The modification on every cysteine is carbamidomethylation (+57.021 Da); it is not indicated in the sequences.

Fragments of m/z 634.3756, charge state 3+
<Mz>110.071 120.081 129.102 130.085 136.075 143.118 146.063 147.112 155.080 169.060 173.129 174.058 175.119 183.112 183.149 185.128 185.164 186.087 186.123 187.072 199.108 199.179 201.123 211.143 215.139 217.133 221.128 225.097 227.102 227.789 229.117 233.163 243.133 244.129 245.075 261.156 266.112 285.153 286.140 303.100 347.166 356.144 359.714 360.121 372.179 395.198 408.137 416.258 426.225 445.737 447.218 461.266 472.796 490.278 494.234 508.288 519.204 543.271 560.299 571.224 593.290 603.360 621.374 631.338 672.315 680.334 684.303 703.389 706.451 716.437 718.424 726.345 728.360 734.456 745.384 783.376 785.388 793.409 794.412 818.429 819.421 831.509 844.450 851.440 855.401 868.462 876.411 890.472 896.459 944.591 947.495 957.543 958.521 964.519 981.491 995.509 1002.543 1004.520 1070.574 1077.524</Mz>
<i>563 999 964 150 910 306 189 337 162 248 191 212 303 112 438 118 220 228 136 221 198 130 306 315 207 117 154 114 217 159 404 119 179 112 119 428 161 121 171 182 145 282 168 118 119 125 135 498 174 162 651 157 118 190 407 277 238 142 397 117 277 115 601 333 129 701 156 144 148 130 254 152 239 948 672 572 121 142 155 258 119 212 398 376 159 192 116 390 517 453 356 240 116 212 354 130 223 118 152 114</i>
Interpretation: GIHSLLLPLLVNAIGENK
Estimated confidence: 99%
Could also be: none found
Modified residues: none
Formula: C87H149N23O24
Error: -5.1 ppm
Share of listed intensity explained: 36%
Precursor neutral mass: 1900.105 Da
Stretches of unproven order: G1-S4, G15-E16
Peak assignments:
* 110.071 = imm(H)
* 129.102 = y1-H2O
* 130.085 = y1-NH3
* 143.118 = a2
* 147.112 = y1
* 244.129 = y2-NH3
* 261.156 = y2
* 285.153 = int(VNA)
* 395.198 = b4
* 416.258 = b8(2+)
* 447.218 = y4
* 472.796 = b9(2+)
* 490.278 = b5-H2O
* 508.288 = b5
* 543.271 = y5-NH3
* 560.299 = y5
* 603.360 = b6-H2O
* 621.374 = b6
* 631.338 = y6
* 716.437 = b7-H2O
* 728.360 = y7-NH3
* 734.456 = b7
* 745.384 = y7
* 831.509 = b8
* 844.450 = y8
* 944.591 = b9
* 957.543 = y9

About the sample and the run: The sample was sourced from Mus musculus. Proteins were digested with trypsin. MS instrument: Orbitrap Exploris 480 | fragmentation: HCD.